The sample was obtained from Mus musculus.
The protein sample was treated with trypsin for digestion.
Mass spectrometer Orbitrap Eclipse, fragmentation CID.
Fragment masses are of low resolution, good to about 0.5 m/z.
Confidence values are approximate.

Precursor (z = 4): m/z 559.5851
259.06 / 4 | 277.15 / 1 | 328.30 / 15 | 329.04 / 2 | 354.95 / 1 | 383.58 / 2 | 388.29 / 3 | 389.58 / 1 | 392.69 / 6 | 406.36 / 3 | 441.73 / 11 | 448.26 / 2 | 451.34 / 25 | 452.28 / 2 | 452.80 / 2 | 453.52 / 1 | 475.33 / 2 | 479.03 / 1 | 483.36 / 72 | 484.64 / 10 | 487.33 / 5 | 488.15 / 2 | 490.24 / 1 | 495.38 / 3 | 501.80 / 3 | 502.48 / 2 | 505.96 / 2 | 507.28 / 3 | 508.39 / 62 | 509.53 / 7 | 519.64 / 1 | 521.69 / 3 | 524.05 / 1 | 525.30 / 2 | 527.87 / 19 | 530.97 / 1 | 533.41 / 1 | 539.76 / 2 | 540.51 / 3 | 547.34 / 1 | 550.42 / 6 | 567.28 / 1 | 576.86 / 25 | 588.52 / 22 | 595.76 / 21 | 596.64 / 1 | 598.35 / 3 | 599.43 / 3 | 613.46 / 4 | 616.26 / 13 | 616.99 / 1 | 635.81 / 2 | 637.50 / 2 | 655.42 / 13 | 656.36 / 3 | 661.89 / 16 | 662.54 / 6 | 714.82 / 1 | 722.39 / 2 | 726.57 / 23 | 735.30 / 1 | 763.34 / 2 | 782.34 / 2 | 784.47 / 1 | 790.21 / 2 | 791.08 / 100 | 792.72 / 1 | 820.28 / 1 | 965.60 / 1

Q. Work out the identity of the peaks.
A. 451.34 is y1 +K(+304.21), 508.39 is y2 +G, 655.42 is y3 +F, 328.30 is y3^2+, 483.36 is b3^2+ +(+304.21)-DLK(+304.21), 588.52 is b5^2+ +PL, 661.89 is b6^2+ +F, 726.57 is b7^2+ +E, 791.08 is b8^2+ +E, 452.28 is y1 13C, 509.53 is y2 13C, 656.36 is y3 13C

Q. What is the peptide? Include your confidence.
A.
1. (+304.21)-DLK(+304.21)PLFEEFGK(+304.21), probability 0.99

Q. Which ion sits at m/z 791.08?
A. m/z 791.08 is b8^2+: the first 8 residues (DLKPLFEE), charge 2+.

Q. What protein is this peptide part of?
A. CUGBP Elav-like family member 4 (Celf4, Q7TSY6), residues 69 to 79.

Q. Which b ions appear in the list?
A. b3, b5, b6, b7 and b8.

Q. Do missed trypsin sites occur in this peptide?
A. None were missed.